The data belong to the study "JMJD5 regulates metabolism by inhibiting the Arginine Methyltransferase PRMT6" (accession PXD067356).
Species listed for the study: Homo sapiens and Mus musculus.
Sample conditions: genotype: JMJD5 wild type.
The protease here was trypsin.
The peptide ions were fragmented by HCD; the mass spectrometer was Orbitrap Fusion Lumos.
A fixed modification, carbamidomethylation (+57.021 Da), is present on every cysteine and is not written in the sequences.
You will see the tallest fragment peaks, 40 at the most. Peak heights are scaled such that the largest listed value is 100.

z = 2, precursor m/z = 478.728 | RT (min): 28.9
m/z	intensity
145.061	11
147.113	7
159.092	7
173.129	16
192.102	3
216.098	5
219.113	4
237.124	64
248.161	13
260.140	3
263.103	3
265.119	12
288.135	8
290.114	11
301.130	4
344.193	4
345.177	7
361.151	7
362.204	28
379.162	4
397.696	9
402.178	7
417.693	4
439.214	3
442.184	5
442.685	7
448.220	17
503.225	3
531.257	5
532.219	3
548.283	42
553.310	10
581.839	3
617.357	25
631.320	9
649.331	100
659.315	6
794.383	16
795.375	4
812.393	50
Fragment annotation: 147.113 -> y1; 248.161 -> y2; 362.204 -> y3; 548.283 -> y4; 649.331 -> y5; 812.393 -> y6; 145.061 -> b1; 344.193 -> y3-H2O; 345.177 -> y3-NH3; 531.257 -> y4-NH3; 631.320 -> y5-H2O; 794.383 -> y6-H2O; 795.375 -> y6-NH3; 397.696 -> y6-H2O 2+; 290.114 -> b2-H2O; 216.098 -> internal NT; 237.124 -> internal YT-CO; 260.140 -> internal TW-CO; 265.119 -> internal YT; 288.135 -> internal TW; 301.130 -> internal WN; 402.178 -> internal TWN; 503.225 -> internal TWNT; 159.092 -> imm. W
What it could be:
1. [Carbamyl]-TYTWNTK (0.90)
Modifications: carbamylation on the N-terminus
Formula: C43H61N11O14
Theoretical neutral mass: 955.4399 Da
Matched intensity: 78%
Cleavages seen: 6 of 6
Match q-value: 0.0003
Precursor neutral mass: 955.441 Da